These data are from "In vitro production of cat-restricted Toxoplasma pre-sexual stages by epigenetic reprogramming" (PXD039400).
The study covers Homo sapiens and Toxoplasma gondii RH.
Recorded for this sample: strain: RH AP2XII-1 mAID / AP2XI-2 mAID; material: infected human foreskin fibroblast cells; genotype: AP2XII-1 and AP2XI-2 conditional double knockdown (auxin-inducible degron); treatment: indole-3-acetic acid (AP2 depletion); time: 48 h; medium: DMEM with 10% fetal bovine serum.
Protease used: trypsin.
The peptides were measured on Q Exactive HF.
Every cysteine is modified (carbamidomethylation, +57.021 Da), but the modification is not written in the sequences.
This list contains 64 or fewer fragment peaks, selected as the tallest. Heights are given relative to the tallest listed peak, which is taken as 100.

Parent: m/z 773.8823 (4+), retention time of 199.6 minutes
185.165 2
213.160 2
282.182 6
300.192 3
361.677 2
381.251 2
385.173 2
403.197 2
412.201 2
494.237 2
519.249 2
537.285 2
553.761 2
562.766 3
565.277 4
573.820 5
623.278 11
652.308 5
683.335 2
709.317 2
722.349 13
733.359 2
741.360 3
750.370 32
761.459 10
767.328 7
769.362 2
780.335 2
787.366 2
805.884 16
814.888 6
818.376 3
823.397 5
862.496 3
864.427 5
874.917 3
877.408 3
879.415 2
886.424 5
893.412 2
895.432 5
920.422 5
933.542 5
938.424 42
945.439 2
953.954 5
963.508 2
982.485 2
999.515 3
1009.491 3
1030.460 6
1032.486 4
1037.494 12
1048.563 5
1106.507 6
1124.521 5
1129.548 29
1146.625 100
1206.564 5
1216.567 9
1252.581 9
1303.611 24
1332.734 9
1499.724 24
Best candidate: HLDQEVTDVSQLVEPVSSPHQTEGWFK
How sure: 99%
Modifications: none
Formula: C137H206N36O46
Precursor error: +3.7 ppm
Share of listed intensity explained: 60%
Cleavages seen: 17 of 26
Organism: Toxoplasma gondii
Stretches of unproven order: H1-Q4, P15-V16, Q21-E23, G24-K27
Explained peaks:
  185.165 int(LV-CO)
  213.160 int(LV)
  361.677 b6++
  403.197 b7-H2O++
  412.201 b7++
  494.237 b4+
  519.249 b9++
  537.285 y4+
  553.761 b10-H2O++
  562.766 b10++
  565.277 y9++
  623.278 b5+
  652.308 y11++
  683.335 b12++
  722.349 b6+
  733.359 b20+++
  741.360 y13-H2O++
  750.370 y13++
  805.884 y14-H2O++
  814.888 y14++
  823.397 b7+
  864.427 y15++
  895.432 y7+
  920.422 b8-H2O+
  938.424 b8+
  982.485 b18++
  1009.491 a9+
  1032.486 y8+
  1037.494 b9+
  1106.507 b10-H2O+
  1124.521 b10+
  1129.548 y9+
  1216.567 y10+
  1252.581 b11+
  1303.611 y11+
  1499.724 y13+